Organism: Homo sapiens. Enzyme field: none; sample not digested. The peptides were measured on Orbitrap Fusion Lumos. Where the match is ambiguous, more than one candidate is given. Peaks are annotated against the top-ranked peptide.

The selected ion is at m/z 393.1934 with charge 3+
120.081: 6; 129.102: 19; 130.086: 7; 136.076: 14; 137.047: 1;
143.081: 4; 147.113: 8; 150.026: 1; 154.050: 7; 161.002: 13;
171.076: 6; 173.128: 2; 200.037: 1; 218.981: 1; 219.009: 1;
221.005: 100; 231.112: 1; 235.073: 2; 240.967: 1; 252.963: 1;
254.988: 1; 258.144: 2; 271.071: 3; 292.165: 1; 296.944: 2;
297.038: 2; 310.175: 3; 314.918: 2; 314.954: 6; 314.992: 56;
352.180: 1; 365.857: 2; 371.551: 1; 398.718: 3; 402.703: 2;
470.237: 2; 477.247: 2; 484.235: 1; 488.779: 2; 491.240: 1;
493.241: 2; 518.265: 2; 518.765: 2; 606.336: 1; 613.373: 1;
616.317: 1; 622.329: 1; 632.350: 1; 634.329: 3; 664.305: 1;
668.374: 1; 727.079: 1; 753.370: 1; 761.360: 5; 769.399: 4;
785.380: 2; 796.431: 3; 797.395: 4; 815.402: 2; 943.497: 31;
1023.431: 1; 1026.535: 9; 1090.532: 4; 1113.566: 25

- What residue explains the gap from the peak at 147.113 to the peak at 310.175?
  The residue mass of tyrosine (Y) is 163.063, which matches the gap of 163.062.

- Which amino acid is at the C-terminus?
  K = lysine.

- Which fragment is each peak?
  147.113 y1 +K
310.175 y2 +Y
668.374 y5 +RTT
796.431 y6 +Q
398.718 y6++
943.497 y7 +F
1090.532 y8 +M[Oxidation]
235.073 b2 +SM[Oxidation]
129.102 y1-H2O
130.086 y1-NH3
292.165 y2-H2O
1026.535 y8-CH4SO
171.076 b2-CH4SO
120.081 imm. F
136.076 imm. Y

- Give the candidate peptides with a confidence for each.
  SM[Oxidation]FQRTTYK (almost certain)

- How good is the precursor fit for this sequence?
  Expected m/z 393.1939; deviation -1.2 ppm.

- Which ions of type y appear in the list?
  y1, y2, y5, y6, y7 and y8.

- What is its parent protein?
  Eukaryotic translation initiation factor 3 subunit L (EIF3L, Q9Y262), residues 348 to 356.